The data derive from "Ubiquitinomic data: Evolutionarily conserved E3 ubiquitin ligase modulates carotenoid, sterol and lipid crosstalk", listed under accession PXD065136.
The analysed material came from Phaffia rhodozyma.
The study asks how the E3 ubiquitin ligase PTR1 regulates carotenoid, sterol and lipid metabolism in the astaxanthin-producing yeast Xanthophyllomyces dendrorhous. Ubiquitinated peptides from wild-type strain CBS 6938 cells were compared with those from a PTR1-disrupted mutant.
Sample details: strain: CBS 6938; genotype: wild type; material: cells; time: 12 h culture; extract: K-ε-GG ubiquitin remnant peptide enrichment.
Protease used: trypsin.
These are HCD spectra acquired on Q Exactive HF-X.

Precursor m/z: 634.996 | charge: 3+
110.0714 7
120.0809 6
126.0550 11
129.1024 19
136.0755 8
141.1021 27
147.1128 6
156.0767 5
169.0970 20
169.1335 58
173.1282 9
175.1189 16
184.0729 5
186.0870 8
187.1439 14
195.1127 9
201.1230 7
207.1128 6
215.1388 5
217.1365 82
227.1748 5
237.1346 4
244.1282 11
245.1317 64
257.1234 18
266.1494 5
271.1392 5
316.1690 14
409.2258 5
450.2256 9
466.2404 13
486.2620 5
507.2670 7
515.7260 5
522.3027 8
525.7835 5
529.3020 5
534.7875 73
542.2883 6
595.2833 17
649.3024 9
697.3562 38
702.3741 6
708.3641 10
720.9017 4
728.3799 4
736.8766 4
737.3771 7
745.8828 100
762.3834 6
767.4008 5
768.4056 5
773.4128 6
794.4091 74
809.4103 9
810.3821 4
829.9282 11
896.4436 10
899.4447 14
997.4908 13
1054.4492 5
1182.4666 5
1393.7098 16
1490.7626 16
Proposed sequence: IMAPPPGK(+114.04)TSTIEYQR (confident, 99%)
Modified residues: a diglycine remnant of ubiquitin on K8
Calculated monoisotopic mass: 1901.9669 Da
Bonds covered: 11 of 15
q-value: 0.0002
Taxon: Phaffia rhodozyma
Residues whose order the peaks leave open: I1-M2, P6-K8, Y14-Q15
Identified fragments: immonium Y = 136.0755 | int. AP-CO = 141.1021 | int. AP = 169.0970 | y1 = 175.1189 | int. TI-CO = 187.1439 | int. PP = 195.1127 | int. TI = 215.1388 | a2 = 217.1365 | b2 = 245.1317 | int. APP = 266.1494 | b3 = 316.1690 | y3 = 466.2404 | y4 = 595.2833 | y11^2+ = 697.3562 | y5 = 708.3641 | y12-H2O^2+ = 736.8766 | y12-H2O^2+ M+1 = 737.3771 | y12^2+ = 745.8828 | y13^2+ = 794.4091 | y6 = 809.4103 | y14^2+ = 829.9282 | y7 = 896.4436 | y8 = 997.4908 | y11 = 1393.7098 | y12 = 1490.7626